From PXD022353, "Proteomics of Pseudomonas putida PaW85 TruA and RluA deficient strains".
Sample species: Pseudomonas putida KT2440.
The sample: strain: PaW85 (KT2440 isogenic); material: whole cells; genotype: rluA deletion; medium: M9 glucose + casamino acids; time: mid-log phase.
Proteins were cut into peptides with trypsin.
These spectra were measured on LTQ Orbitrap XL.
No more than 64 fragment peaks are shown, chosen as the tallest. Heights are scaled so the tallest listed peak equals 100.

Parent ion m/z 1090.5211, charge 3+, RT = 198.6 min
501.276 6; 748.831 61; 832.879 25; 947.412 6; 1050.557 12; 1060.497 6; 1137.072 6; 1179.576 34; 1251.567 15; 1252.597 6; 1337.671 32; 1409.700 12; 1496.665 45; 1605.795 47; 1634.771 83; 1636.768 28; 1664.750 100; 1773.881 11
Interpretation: LSRYN[Deamidated]GVEAMEILGAPAPGYSTGEAMAEVER (50%)
Neutral mass: 3268.541 Da
Interpreted peaks: 1664.750 is y16; 748.831 is y14++; 1605.795 is b15; 1496.665 is y14; 832.879 is y16++; 1251.567 is b11; 1773.881 is b17